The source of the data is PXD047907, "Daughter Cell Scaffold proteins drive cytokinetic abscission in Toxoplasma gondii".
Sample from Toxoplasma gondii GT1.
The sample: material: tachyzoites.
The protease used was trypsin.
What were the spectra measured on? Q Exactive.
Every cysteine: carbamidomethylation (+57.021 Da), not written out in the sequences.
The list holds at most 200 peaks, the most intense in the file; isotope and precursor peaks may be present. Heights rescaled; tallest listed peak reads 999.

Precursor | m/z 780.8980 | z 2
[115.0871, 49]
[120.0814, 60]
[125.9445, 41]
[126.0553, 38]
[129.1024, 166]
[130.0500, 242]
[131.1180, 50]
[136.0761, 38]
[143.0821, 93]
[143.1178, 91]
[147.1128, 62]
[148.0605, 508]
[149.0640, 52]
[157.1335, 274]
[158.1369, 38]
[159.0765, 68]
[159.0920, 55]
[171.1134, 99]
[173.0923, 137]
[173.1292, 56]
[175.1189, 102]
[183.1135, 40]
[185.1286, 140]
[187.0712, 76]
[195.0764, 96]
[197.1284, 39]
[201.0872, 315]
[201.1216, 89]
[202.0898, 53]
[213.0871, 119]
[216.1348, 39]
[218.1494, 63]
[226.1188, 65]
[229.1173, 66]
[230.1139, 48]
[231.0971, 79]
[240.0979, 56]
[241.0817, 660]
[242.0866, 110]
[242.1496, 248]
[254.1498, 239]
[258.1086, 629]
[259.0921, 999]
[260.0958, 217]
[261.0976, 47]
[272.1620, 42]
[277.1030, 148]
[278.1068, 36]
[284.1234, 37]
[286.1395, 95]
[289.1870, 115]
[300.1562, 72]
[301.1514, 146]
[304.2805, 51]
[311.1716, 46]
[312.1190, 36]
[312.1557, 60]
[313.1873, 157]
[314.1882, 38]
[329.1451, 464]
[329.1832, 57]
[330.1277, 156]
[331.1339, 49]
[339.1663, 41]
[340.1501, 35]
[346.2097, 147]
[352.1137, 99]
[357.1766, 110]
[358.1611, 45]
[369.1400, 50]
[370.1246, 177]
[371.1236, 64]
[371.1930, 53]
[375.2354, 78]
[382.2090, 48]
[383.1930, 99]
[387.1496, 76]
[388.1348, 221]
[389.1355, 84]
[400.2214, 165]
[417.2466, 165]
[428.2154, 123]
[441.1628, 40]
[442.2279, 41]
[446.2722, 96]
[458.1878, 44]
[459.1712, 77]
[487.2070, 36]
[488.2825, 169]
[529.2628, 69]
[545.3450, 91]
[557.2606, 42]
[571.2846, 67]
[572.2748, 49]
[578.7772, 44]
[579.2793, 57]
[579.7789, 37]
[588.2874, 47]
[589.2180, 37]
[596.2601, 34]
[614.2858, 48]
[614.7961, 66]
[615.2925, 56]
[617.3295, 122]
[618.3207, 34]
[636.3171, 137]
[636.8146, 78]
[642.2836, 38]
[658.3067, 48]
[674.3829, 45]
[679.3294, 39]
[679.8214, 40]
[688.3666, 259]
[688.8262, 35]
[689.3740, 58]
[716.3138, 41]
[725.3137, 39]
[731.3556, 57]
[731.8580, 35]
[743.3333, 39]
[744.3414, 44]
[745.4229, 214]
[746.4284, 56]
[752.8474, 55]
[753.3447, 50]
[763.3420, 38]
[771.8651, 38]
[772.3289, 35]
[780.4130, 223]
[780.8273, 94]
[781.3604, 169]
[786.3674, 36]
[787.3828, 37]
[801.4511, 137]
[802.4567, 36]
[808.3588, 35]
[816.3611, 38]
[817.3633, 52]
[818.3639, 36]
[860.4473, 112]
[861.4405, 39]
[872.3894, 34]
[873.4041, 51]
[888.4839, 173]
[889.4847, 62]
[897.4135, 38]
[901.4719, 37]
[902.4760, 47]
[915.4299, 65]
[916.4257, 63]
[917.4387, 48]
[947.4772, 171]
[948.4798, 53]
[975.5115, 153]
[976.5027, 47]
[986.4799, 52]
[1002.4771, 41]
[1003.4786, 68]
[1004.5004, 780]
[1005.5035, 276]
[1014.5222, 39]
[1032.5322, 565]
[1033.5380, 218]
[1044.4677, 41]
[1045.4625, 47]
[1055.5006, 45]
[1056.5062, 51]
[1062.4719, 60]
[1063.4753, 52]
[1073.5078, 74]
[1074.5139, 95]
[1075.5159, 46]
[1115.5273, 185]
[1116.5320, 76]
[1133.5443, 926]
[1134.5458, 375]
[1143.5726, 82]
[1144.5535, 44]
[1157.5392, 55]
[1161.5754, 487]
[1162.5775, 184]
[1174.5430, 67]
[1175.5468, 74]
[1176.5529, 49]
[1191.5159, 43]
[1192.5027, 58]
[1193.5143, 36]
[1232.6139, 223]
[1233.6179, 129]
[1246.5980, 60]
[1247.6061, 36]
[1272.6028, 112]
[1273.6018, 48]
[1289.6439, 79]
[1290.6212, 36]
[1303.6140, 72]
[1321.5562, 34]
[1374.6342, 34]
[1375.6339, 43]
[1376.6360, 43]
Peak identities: y_1-H2O at 129.10, y_1 at 147.11, b_2 at 159.08, y_2-NH3 at 201.12, y_2 at 218.15, b_3-H2O at 254.15, b_3 at 272.16, y_3 at 289.19, int EAAG at 329.15, y_4-NH3 at 329.18, y_4 at 346.21, int LQE at 371.19, b_4-H2O at 382.21, b_4-NH3 at 383.19, b_4 at 400.22, y_5 at 417.25, int LQEG at 428.22, y_6 at 488.28, b_5 at 529.26, y_7 at 617.33, y_14-H2O^2 at 636.32, y_14-H2O^2 iso1 at 636.81, y_8 at 688.37, y_8 iso1 at 689.37, b_8-NH3 at 743.33, y_9 at 801.45, y_9 iso1 at 802.46, y_10 at 888.48, y_10 iso1 at 889.48, y_11 at 975.51, y_12-H2O at 1014.52, y_12 at 1032.53, y_12 iso1 at 1033.54, b_11-H2O at 1055.50, b_11-H2O iso1 at 1056.51, b_11 at 1073.51, b_11 iso1 at 1074.51, b_11 iso2 at 1075.52, y_13-H2O at 1143.57, b_12 at 1144.55, y_13 at 1161.58, y_13 iso1 at 1162.58, b_14 at 1272.60, b_14 iso1 at 1273.60, y_14 at 1289.64
Peptide call: ASLQEGSSLAEAAGAAK
Chance of being right: 0.99
Molecular formula: C64H109N19O26 | Mass error: +1.5 ppm | Intensity explained: 27% | Backbone bonds with an ion: 15 of 16 | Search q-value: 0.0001 | Precursor neutral mass: 1559.781 Da
Likely co-fragmented peptide: AIQEESKESATAEEEEVAEEE/3 at m/z 779.68, with y_1 at 148.06, b_2 at 185.13, y_2 at 277.10, b_3 at 313.19, b_4 at 442.23, b_6 at 658.31, b_9 at 1002.48, b_13 at 1374.63